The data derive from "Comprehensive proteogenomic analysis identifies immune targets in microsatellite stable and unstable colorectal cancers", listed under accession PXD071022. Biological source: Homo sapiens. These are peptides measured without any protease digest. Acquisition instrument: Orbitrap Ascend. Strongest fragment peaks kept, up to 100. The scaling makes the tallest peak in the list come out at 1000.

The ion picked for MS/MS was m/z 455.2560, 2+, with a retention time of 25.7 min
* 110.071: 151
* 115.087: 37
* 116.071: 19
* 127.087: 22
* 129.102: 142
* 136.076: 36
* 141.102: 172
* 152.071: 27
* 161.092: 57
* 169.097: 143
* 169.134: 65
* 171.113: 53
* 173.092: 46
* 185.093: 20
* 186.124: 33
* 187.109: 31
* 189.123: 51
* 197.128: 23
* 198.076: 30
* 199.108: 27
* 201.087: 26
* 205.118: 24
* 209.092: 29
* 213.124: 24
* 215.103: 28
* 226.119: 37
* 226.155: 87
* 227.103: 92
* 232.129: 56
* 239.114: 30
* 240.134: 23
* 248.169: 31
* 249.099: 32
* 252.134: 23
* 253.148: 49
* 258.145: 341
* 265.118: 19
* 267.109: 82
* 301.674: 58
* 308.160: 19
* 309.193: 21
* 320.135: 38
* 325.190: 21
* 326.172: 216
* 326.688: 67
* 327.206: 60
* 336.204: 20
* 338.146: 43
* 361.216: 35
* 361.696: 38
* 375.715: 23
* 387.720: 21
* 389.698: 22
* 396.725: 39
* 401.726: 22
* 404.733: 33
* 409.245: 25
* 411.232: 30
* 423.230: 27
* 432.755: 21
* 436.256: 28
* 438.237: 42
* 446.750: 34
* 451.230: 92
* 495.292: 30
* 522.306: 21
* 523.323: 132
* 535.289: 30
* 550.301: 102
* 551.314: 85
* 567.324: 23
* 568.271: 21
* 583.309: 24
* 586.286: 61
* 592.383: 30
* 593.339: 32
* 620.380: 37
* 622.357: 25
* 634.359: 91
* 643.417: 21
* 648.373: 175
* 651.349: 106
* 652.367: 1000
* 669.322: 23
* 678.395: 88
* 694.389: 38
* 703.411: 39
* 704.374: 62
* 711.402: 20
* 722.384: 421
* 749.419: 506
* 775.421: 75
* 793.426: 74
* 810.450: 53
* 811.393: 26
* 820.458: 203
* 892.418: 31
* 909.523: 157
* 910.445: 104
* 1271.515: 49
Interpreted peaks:
y2	161.09
y3	258.15
y6	583.31
y7	711.40
y8^2+	404.73
b2	199.11
b3	327.21
b5	523.32
b6	652.37
b6^2+	326.69
b7	749.42
b8	820.46
y3-H2O	240.13
b3-H2O	309.19
b6-H2O	634.36
b8-H2O^2+	401.73
a2	171.11
int. PVE-H2O	308.16
int. PVE	326.17
int. PKPVEP	648.37
Proposed peptide: TPKPVEPAA
Chance of being right: 0.99
Modifications: none
Formula: C41H68N10O13
Calculated mass: 908.4967 Da
Precursor error: +0.8 ppm
Intensity explained: 42%
Protein match: Mediator of DNA damage checkpoint protein 1 (MDC1, Q14676)
Residues: 1649-1657
Organism: Homo sapiens
Observed mass: 908.497 Da
Stretches of unproven order: P4-V5
Probable co-eluting peptide: HEAIVKNV, 2+, precursor 455.26. Ions: y2 232.13, b2 267.11, b3 338.15, b4 451.23, b5 550.30, y6 643.42, b6 678.40